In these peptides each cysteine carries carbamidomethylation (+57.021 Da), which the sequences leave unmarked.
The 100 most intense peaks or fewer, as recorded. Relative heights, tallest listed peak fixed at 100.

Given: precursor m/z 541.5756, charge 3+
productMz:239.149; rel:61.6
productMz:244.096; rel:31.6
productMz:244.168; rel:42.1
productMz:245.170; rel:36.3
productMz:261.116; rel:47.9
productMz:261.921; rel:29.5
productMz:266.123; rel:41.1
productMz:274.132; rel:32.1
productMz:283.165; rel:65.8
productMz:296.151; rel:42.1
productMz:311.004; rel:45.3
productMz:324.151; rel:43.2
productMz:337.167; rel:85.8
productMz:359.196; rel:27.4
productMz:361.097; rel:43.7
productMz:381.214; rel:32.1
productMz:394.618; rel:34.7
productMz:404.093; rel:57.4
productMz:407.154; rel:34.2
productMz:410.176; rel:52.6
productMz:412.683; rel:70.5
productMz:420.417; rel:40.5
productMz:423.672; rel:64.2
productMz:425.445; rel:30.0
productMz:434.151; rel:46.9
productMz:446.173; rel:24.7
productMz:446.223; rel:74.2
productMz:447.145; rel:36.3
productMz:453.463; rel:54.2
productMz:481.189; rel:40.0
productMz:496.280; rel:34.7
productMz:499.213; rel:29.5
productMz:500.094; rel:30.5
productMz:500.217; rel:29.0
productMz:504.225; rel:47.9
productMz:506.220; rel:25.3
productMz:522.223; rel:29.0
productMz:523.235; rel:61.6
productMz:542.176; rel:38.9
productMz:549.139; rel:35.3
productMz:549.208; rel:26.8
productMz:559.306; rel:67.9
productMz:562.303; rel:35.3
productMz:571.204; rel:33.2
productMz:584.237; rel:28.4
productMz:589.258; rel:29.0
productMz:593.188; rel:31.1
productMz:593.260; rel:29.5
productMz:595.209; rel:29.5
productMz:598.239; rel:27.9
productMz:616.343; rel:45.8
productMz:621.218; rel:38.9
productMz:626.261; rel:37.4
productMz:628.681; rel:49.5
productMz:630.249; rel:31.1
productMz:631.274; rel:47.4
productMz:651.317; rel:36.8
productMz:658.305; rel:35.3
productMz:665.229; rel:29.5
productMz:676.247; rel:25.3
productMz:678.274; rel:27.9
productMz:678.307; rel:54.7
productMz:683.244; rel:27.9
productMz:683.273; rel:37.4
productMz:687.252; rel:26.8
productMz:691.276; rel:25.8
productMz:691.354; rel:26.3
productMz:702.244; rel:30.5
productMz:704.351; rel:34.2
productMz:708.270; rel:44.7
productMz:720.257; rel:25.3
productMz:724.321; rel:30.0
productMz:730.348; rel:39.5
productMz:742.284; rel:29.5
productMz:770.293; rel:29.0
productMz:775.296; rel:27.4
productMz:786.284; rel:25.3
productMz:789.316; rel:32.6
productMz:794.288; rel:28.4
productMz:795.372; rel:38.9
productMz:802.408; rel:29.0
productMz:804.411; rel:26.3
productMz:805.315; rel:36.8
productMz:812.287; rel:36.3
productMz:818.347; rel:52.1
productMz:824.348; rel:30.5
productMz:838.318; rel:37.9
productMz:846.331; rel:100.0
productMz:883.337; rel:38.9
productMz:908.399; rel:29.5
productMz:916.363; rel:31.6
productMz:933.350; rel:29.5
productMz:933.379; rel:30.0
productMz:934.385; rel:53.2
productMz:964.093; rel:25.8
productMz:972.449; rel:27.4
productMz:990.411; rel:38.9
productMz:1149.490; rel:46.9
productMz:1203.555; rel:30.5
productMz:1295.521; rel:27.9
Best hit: YAQHWCSMLSDPK (0.90)
Formula: C71H103N19O21S2 | Precursor error: +2.0 ppm | Backbone bonds with an ion: 6 of 12 | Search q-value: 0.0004 | Measured neutral mass: 1621.705 Da | Residues the ladder does not order: Y1-C6, P12-K13
Ions assigned: y2 at 244.168 | y6-NH3 2+ at 337.167 | y3 at 359.196 | b6 2+ at 423.672 | y4 at 446.223 | y5 at 559.306 | b9 2+ at 589.258 | a6 at 818.347 | b6 at 846.331 | b7-NH3 at 916.363 | b7 at 933.379

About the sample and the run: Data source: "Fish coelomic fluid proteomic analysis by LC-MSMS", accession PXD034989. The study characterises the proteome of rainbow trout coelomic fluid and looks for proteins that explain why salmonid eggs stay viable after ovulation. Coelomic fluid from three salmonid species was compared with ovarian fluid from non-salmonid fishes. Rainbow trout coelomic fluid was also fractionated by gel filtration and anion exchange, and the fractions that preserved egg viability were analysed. Digested with trypsin. Mass spectrometer used: timsTOF Pro.